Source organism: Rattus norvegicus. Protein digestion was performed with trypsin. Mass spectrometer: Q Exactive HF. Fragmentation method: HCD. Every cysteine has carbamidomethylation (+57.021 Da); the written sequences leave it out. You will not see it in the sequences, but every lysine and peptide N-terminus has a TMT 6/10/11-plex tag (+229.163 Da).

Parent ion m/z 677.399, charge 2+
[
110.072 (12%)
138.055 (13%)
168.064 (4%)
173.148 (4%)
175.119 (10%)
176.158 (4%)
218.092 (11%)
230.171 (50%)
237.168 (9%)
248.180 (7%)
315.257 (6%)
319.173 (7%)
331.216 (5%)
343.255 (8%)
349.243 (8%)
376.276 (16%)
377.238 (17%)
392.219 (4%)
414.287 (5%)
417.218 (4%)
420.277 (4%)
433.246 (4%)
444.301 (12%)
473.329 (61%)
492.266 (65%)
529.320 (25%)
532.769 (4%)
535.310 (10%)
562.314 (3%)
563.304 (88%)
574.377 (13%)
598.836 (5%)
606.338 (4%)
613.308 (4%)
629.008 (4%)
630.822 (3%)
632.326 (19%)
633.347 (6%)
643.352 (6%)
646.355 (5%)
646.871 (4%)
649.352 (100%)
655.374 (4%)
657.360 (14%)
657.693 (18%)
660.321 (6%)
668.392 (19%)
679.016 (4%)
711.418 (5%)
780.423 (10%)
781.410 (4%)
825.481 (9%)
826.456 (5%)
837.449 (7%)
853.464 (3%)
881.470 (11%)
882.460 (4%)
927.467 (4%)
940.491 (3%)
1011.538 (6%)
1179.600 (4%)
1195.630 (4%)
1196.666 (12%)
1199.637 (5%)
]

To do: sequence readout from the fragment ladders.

At charge 2+, a precursor m/z of 677.399 gives a neutral mass of 1352.783 Da.

y series, C-terminal residue first, counted from water plus a proton (19.018):
y1 376.276: +357.258 = K(+229.16)
y2 473.329: +97.053 = P
y3 574.377: +101.048 = T
y5 825.481: +251.104 = possibly H + N
y7 1011.538: +186.057 = possibly A + D, or E + G
End of the y ladder to MH+: 342.25 = L/I with the terminal +229.16

Here is the b series, read from the N-terminus and starting from a proton (1.007):
b1 343.255: +342.248 = L/I with the terminal +229.16
b2 414.287: +71.032 = A
b3 529.320: +115.033 = D
b5 780.423: +251.103 = possibly H + N
b6 881.470: +101.047 = T
Delta (MH+ - H2O - last b): 454.31 = possibly K(+229.16) + P

Reading, N- to C-terminus: LAD<251.103>TPK (unresolved stretches are given as masses). L stands for leucine or isoleucine, which have the same mass.

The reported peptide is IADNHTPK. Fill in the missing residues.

NH accounts for the 251.103 gap (calc. 251.102).
Whole peptide: calculated 1352.782 Da, measured 1352.783.

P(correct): 99%
Peaks accounted for: {"473.329": "y2+", "230.171": "intact tag", "529.320": "b3+", "668.392": "p-H2O++", "376.276": "y1+", "574.377": "y3+", "110.072": "imm(H)", "881.470": "b6+", "780.423": "b5+", "825.481": "y5+", "343.255": "b1+", "1011.538": "y7+", "315.257": "a1+", "414.287": "b2+"}